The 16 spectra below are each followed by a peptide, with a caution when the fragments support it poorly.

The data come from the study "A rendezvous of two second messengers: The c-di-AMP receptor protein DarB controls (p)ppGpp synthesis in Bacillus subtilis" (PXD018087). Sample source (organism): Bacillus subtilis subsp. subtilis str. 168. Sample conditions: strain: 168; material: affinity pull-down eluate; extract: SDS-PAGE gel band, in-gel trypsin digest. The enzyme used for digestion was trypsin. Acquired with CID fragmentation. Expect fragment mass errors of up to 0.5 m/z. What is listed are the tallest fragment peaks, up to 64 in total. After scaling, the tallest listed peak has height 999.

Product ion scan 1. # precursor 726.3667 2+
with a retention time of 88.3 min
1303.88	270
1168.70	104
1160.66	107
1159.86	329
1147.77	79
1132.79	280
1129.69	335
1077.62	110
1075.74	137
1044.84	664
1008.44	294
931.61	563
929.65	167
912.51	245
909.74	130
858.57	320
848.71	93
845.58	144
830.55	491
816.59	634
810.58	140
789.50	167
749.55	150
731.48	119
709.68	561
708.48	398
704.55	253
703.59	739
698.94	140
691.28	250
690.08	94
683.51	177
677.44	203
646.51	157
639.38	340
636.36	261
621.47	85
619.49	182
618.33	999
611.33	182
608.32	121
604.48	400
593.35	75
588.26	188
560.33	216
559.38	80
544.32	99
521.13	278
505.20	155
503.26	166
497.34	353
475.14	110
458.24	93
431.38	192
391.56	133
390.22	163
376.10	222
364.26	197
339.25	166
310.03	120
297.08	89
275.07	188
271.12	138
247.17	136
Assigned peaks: y4 at 376.10, y5 at 505.20, y6 at 604.48, y7 at 703.59, y8 at 816.59, y9 at 931.61, y10 at 1044.84, y11 at 1159.86, b4 at 521.13, b5 at 636.36, b6 at 749.55, b10 at 1147.77, b2-18 at 275.07, b3-18 at 390.22, b4-18 at 503.26, b5-18 at 618.33, b6-18 at 731.48, b7-18 at 830.55, b8-18 at 929.65, b10-18 at 1129.69, a5 at 608.32, b5-18 isotope at 619.49, y7 isotope at 704.55
Interpretation: EYDIDIVVEATGK (prob. 99%)
Elemental formula: C64H102N14O24; Monoisotopic mass: 1450.7191 Da; Precursor error: -0.2 ppm; Intensity explained: 50%; Backbone bonds with an ion: 9 of 12; Species: Bacillus subtilis; Neutral mass: 1450.719 Da; Residues whose order the peaks leave open: E1-Y2, T11-K13

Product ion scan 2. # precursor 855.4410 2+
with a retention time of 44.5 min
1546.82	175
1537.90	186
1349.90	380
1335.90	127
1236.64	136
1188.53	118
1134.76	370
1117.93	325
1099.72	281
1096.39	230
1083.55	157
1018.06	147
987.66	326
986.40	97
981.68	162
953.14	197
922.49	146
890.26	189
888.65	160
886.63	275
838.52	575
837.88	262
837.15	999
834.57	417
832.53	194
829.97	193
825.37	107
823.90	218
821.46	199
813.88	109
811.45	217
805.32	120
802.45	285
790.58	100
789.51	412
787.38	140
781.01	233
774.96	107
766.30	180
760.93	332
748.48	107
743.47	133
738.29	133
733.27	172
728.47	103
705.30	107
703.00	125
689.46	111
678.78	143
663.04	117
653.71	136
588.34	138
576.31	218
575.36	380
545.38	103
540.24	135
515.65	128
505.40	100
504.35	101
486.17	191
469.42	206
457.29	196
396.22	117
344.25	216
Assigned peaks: y4 at 504.35, y5 at 575.36, y7 at 789.51, y8 at 888.65, y9 at 987.66, y10 at 1134.76, y12 at 1349.90, y14 at 1537.90, b6 at 576.31, b5-18 at 457.29, b7-18 at 705.30, b15-17 at 1546.82, b8-17 or y15^2 at 805.32, y7 isotope at 790.58
Interpretation: TASTNTM[Oxidation]VVTIAQQTK (prob. 99%)
Elemental formula: C70H124N20O27S; Monoisotopic mass: 1708.8666 Da; Precursor error: +0.5 ppm; Intensity explained: 24%; Backbone bonds with an ion: 8 of 15; Species: Bacillus subtilis; Neutral mass: 1708.867 Da; Residues whose order the peaks leave open: T1-A2, S3-T4, N5-T6, T10-I11, Q13-K16

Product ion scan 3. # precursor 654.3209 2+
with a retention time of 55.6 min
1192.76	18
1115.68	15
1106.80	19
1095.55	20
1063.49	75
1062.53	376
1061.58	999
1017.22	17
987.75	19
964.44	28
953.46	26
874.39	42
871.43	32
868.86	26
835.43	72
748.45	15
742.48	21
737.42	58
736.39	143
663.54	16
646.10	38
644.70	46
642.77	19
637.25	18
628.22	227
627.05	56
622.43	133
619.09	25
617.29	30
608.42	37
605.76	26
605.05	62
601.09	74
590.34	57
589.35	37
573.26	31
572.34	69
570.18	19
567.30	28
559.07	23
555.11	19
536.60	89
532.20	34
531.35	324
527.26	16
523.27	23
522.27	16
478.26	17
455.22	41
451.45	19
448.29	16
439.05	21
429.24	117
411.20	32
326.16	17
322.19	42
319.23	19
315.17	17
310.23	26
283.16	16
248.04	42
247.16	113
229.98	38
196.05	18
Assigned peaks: y2 at 322.19, y6 at 736.39, y7 at 835.43, y8 at 964.44, y9 at 1061.58, y9^2 at 531.35, y10^2 at 605.05, b2 at 247.16, b5 at 572.34, b8 at 871.43, b4-18 at 455.22, b5 isotope at 573.26, y6 isotope at 737.42, y9 isotope at 1062.53
Interpretation: VM[Oxidation]PEVSLVDM[Oxidation]R (prob. 99%)
Elemental formula: C54H94N14O19S2; Monoisotopic mass: 1306.6261 Da; Precursor error: +0.9 ppm; Intensity explained: 57%; Backbone bonds with an ion: 7 of 10; Species: Bacillus subtilis; Neutral mass: 1306.627 Da; Residues whose order the peaks leave open: S6-V8, M10-R11

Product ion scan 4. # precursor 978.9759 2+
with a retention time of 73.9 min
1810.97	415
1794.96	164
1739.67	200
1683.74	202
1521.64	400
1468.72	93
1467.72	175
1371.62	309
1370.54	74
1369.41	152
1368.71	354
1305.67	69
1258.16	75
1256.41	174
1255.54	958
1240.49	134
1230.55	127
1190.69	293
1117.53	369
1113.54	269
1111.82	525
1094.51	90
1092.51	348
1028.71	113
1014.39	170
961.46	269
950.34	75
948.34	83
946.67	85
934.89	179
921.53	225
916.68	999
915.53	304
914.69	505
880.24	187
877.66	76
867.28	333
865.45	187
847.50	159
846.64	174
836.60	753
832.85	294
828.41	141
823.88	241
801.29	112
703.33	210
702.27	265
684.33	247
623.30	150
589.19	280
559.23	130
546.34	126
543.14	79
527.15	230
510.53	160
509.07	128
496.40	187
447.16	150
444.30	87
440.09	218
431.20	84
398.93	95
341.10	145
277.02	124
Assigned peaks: y7 at 846.64, y9 at 1092.51, y10 at 1255.54, y11 at 1368.71, y15^2 at 880.24, b6 at 589.19, b7 at 702.27, b8 at 865.45, b13 at 1467.72, b16 at 1810.97, y7-18 at 828.41, y14-18 at 1683.74, b7-18 at 684.33, y10 isotope at 1256.41, b13 isotope at 1468.72
Interpretation: VVGDM[Oxidation]ALYM[Oxidation]VQNNLTEK (prob. 90%)
Elemental formula: C83H137N21O29S2; Monoisotopic mass: 1955.9333 Da; Precursor error: +2.0 ppm; Intensity explained: 29%; Backbone bonds with an ion: 7 of 16; Species: Bacillus subtilis; Neutral mass: 1955.937 Da; Residues whose order the peaks leave open: G3-A6, M9-V10, Q11-N13, L14-E16

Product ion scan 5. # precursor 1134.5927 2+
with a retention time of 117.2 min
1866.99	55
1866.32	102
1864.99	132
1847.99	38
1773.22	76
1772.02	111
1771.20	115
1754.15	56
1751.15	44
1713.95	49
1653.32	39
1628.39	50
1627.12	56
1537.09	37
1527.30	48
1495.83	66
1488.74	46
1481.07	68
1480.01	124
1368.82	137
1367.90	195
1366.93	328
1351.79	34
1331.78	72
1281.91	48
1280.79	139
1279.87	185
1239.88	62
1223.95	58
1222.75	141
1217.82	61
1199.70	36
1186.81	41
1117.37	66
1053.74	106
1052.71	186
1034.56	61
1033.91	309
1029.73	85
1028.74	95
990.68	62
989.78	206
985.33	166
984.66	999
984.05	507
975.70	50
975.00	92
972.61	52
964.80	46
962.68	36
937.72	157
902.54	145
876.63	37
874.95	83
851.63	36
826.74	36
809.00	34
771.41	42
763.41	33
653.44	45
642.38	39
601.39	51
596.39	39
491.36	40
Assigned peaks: y9 at 937.72, y10 at 1052.71, y12 at 1222.75, y13 at 1279.87, y14 at 1366.93, y15 at 1480.01, y16 at 1627.12, y17 at 1713.95, y18 at 1771.20, y20^2 at 984.05, y21^2 at 1033.91, b7 at 642.38, b9 at 902.54, b10 at 989.78, b14 at 1331.78, b19 at 1864.99, y18-17 at 1754.15, b8-18 at 771.41, b11-18 at 1028.74, b10 isotope at 990.68, y10 isotope at 1053.74, y12 isotope at 1223.95, y13 isotope at 1280.79, y14 isotope at 1367.90, y15 isotope at 1481.07, y18 isotope at 1772.02
Interpretation: SDVPVGSFLSGGIDSSFIVSVAK (prob. 99%)
Elemental formula: C102H162N24O34; Monoisotopic mass: 2267.1685 Da; Precursor error: +1.0 ppm; Intensity explained: 54%; Backbone bonds with an ion: 12 of 22; Species: Bacillus subtilis; Neutral mass: 2267.171 Da; Residues whose order the peaks leave open: S1-D2, P4-V5, G12-I13, S15-V19, S20-K23

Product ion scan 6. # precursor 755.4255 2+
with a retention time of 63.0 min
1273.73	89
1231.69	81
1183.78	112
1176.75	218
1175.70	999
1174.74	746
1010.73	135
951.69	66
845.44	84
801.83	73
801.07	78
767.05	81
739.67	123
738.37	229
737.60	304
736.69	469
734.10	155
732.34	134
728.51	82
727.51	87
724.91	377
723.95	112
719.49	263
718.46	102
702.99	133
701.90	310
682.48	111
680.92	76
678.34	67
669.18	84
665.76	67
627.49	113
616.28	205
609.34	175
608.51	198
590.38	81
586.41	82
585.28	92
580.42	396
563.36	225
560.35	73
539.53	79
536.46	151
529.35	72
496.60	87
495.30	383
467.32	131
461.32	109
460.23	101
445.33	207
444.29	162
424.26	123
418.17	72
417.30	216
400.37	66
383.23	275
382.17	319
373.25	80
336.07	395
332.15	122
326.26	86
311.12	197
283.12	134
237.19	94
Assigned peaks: y4 at 445.33, y10^2 at 539.53, y11 at 1174.74, y12 at 1273.73, b2 at 237.19, b3 at 336.07, b11-18 at 1175.70, b11-18 isotope at 1176.75
Interpretation: VHVPAGEYLVQGIK (prob. 90%)
Elemental formula: C70H112N18O19; Monoisotopic mass: 1508.8351 Da; Precursor error: +0.9 ppm; Intensity explained: 25%; Backbone bonds with an ion: 4 of 13; Species: Bacillus subtilis; Neutral mass: 1508.836 Da; Residues whose order the peaks leave open: V1-H2, A5-V10, Q11-K14

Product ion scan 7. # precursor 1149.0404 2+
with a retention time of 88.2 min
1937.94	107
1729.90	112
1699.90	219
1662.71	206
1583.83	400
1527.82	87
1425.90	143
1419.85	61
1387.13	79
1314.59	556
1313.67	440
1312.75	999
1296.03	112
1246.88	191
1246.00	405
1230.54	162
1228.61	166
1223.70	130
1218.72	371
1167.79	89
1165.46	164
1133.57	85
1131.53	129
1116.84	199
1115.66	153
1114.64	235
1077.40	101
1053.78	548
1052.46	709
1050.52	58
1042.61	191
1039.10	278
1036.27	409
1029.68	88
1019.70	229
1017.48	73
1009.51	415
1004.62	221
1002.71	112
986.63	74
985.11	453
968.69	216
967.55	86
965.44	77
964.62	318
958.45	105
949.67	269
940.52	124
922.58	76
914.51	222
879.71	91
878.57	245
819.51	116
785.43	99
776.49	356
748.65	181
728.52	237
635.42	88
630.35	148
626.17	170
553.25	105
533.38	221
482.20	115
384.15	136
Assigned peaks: y5 at 533.38, y8 at 878.57, y10 at 1052.46, y11 at 1165.46, y12 at 1312.75, y13 at 1425.90, y15 at 1583.83, b11 at 1246.00, b13 at 1419.85, y18-18 at 1937.94, b9-18 at 967.55, b9-17 at 968.69, b10-18 at 1114.64, b11-17 at 1228.61, y8 isotope at 879.71, b11 isotope at 1246.88, y12 isotope at 1313.67
Interpretation: IDIEQDGTIFISSTDESGNQK (prob. 90%)
Elemental formula: C96H153N25O40; Monoisotopic mass: 2296.0707 Da; Precursor error: -1.9 ppm; Intensity explained: 35%; Backbone bonds with an ion: 7 of 20; Species: Bacillus subtilis; Neutral mass: 2296.066 Da; Residues whose order the peaks leave open: I1-D6, G7-T8, T14-E16, S17-K21

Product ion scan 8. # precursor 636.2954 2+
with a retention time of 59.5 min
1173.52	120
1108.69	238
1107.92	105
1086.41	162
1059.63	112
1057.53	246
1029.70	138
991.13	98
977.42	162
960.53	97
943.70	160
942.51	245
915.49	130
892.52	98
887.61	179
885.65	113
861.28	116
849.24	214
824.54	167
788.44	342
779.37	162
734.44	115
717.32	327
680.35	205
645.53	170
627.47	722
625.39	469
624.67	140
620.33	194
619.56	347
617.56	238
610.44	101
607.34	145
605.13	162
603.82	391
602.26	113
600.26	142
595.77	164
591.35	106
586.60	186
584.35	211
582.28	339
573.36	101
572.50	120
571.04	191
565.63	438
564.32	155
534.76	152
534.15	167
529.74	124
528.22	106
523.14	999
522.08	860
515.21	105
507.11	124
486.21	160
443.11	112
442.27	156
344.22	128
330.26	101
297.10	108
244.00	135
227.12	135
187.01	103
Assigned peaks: y6 at 680.35, y8 at 942.51, y9 at 1057.53, b3 at 330.26, b7 at 734.44, b8 at 849.24, y5-18 at 591.35, parent-18^2 at 627.47, y8 isotope at 943.70
Interpretation: TLDDM[Oxidation]AADYIK (prob. 90%)
Elemental formula: C54H86N12O21S; Monoisotopic mass: 1270.5751 Da; Precursor error: +0.9 ppm; Intensity explained: 16%; Backbone bonds with an ion: 5 of 10; Species: Bacillus subtilis; Neutral mass: 1270.576 Da; Residues whose order the peaks leave open: T1-L2, D4-M5, Y9-K11

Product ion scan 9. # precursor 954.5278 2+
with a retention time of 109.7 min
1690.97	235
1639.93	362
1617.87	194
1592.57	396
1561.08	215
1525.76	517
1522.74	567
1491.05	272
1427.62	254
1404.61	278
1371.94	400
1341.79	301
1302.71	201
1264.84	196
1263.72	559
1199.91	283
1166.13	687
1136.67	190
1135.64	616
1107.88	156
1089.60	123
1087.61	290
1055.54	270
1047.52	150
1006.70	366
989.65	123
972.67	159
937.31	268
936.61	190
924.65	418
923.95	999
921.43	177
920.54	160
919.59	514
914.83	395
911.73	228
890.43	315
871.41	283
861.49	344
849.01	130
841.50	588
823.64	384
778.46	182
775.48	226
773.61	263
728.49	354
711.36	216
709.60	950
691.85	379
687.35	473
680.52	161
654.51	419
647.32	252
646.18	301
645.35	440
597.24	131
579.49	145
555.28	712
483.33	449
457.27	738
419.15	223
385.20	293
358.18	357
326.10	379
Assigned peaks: y7 at 709.60, y9 at 919.59, y10 at 1006.70, y11 at 1135.64, y12 at 1263.72, y15 at 1561.08, b4 at 419.15, b6 at 645.35, b7 at 773.61, b9 at 989.65, b11 at 1199.91, b16 at 1690.97, b9-17 at 972.67, y9 isotope at 920.54, y11 isotope at 1136.67, y12 isotope at 1264.84
Interpretation: AYLALLQESPLTGYAVAK (prob. 90%)
Elemental formula: C89H142N20O26; Monoisotopic mass: 1907.0404 Da; Precursor error: +0.3 ppm; Intensity explained: 25%; Backbone bonds with an ion: 8 of 17; Species: Bacillus subtilis; Neutral mass: 1907.041 Da; Residues whose order the peaks leave open: A1-L3, P10-L11, T12-V16, A17-K18

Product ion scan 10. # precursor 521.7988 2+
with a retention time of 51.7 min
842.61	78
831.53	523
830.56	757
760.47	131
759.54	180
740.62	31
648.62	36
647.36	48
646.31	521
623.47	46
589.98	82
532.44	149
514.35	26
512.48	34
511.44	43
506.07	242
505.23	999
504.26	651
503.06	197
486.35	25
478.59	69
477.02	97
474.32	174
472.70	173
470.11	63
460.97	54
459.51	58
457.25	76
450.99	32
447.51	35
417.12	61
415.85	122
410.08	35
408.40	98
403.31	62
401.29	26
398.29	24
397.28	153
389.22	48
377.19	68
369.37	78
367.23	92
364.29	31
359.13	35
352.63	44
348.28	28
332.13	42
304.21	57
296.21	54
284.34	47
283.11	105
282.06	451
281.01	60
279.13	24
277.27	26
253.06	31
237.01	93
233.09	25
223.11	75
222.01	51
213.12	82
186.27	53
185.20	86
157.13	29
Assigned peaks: y2 at 304.21, y3 at 403.31, y4 at 532.44, y5 at 646.31, y6 at 759.54, y7 at 830.56, y7^2 at 415.85, y8^2 at 472.70, b2 at 213.12, b4 at 397.28, b5 at 511.44, y1-18 at 157.13, y4-18 at 514.35, b6-17 at 623.47, a2 at 185.20, b4 isotope at 398.29, y5 isotope at 647.36, y7 isotope at 831.53
Interpretation: VLALNEVER (prob. 99%)
Elemental formula: C45H79N13O15; Monoisotopic mass: 1041.5819 Da; Precursor error: +1.1 ppm; Intensity explained: 38%; Backbone bonds with an ion: 7 of 8; Species: Bacillus subtilis; Neutral mass: 1041.583 Da; Residues whose order the peaks leave open: E8-R9

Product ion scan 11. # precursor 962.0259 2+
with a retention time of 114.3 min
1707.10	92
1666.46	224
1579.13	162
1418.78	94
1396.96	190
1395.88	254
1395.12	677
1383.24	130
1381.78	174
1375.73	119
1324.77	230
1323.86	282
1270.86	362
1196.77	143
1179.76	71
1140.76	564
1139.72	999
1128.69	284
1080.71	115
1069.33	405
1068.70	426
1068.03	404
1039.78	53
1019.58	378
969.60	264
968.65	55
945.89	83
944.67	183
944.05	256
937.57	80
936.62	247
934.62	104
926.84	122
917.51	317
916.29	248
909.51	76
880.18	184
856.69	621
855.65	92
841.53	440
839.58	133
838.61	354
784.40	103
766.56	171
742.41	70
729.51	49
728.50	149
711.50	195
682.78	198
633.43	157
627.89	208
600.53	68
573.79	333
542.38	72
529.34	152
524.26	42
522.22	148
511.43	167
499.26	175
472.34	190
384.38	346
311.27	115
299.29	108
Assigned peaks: y5 at 529.34, y6 at 600.53, y7 at 728.50, y8 at 856.69, y9 at 969.60, y10 at 1068.70, y11 at 1139.72, y13 at 1381.78, b5 at 542.38, b7 at 784.40, b8 at 855.65, b12 at 1323.86, b13 at 1395.12, y3-18 at 299.29, y5-18 at 511.43, y7-17 at 711.50, b5-18 at 524.26, b7-18 at 766.56, b9-18 at 936.62, a10 at 1039.78, y7 isotope at 729.51, b9-18 isotope at 937.57, y11 isotope at 1140.76, b12 isotope at 1324.77
Interpretation: IELGEIEAVIQQAPDVAK (prob. 90%)
Elemental formula: C85H143N21O29; Monoisotopic mass: 1922.0361 Da; Precursor error: +0.6 ppm; Intensity explained: 43%; Backbone bonds with an ion: 8 of 17; Species: Bacillus subtilis; Neutral mass: 1922.037 Da; Residues whose order the peaks leave open: I1-E5, I6-E7, P14-K18

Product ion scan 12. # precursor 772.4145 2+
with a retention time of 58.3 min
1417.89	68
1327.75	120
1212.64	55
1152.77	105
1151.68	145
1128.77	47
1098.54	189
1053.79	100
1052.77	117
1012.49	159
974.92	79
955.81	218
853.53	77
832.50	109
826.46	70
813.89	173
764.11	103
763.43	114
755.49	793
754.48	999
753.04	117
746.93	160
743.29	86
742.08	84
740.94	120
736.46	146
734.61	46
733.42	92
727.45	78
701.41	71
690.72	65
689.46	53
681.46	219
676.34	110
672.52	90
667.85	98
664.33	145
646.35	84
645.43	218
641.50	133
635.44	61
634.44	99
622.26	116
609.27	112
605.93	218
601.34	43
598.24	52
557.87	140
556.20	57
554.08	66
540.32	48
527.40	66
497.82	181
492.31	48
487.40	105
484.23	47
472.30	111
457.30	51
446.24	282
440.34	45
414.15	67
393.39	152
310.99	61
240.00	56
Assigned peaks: y4 at 446.24, y5 at 609.27, y9 at 1052.77, y10 at 1151.68, b4 at 393.39, b5 at 492.31, b10 at 1098.54, parent-18^2 at 763.43, y10 isotope at 1152.77
Interpretation: GVHVVTVNEYLASR (prob. 90%)
Elemental formula: C68H110N20O21; Monoisotopic mass: 1542.8154 Da; Precursor error: -0.6 ppm; Intensity explained: 15%; Backbone bonds with an ion: 4 of 13; Species: Bacillus subtilis; Neutral mass: 1542.814 Da; Residues whose order the peaks leave open: G1-V4, T6-E9, L11-R14

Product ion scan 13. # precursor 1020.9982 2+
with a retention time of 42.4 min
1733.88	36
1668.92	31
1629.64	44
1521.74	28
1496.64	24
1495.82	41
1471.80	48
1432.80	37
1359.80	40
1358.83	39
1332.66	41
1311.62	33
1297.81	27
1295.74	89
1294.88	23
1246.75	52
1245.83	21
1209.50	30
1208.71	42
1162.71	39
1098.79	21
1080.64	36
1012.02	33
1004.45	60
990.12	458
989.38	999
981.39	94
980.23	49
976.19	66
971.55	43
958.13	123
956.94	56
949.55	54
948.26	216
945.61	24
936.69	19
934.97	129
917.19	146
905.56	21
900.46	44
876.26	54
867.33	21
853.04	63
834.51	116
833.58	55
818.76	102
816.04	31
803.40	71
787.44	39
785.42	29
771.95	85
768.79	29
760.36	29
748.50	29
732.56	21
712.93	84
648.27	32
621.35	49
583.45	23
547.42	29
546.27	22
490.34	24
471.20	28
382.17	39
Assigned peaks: y4 at 546.27, y6 at 732.56, y7 at 833.58, y9 at 1098.79, y11 at 1358.83, y12 at 1471.80, b10 at 1208.71, b13 at 1495.82, b16^2 at 948.26, parent-18^2 at 1012.02, y11 isotope at 1359.80, b13 isotope at 1496.64
Interpretation: M[Oxidation]YTGTILM[Oxidation]HQTSVHVYK (prob. 90%)
Elemental formula: C90H141N23O27S2; Monoisotopic mass: 2039.9809 Da; Precursor error: +0.5 ppm; Intensity explained: 13%; Backbone bonds with an ion: 7 of 16; Species: Bacillus subtilis; Neutral mass: 2039.982 Da; Residues whose order the peaks leave open: M1-T5, L7-M8, H9-Q10, S12-V13, H14-Y16

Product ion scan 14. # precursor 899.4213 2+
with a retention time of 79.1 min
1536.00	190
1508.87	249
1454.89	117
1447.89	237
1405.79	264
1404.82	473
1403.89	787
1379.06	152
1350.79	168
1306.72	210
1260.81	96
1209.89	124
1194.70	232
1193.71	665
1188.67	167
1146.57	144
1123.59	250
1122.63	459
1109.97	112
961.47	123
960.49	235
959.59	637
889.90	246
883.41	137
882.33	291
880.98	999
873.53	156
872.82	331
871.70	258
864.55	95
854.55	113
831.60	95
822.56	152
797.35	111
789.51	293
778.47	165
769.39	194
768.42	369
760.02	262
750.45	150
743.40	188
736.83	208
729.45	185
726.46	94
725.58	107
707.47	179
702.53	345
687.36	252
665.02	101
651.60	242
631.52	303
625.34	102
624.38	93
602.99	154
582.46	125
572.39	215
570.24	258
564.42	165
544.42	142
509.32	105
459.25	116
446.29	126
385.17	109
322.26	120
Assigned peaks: y5 at 509.32, y7 at 725.58, y9 at 959.59, y10 at 1122.63, y11 at 1193.71, y12 at 1306.72, y13 at 1403.89, y13^2 at 702.53, y7-18 at 707.47, y8-18 at 854.55, y9 isotope at 960.49, y10 isotope at 1123.59, y11 isotope at 1194.70, y13 isotope at 1404.82
Interpretation: YSGSPLAYSFSEAGYAK (prob. 99%)
Elemental formula: C83H116N18O27; Monoisotopic mass: 1796.8257 Da; Precursor error: +1.3 ppm; Intensity explained: 33%; Backbone bonds with an ion: 7 of 16; Species: Bacillus subtilis; Neutral mass: 1796.828 Da; Residues whose order the peaks leave open: Y1-S4, S9-F10, S11-E12, A13-K17

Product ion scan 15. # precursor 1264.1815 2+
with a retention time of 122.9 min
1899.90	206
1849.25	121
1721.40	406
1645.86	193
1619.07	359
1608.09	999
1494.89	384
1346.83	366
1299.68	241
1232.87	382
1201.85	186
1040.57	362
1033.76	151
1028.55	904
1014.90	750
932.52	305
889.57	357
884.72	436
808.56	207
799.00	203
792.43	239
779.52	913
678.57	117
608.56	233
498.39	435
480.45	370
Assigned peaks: -
Interpretation: no peptide assigned
Neutral mass: 2526.348 Da

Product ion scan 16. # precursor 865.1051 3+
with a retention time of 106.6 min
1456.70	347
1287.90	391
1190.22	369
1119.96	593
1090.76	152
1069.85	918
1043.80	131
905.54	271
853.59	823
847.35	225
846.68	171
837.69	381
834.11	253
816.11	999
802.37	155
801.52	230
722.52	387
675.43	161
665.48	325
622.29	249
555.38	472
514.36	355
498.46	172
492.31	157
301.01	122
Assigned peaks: -
Interpretation: none found
Neutral mass: 2592.293 Da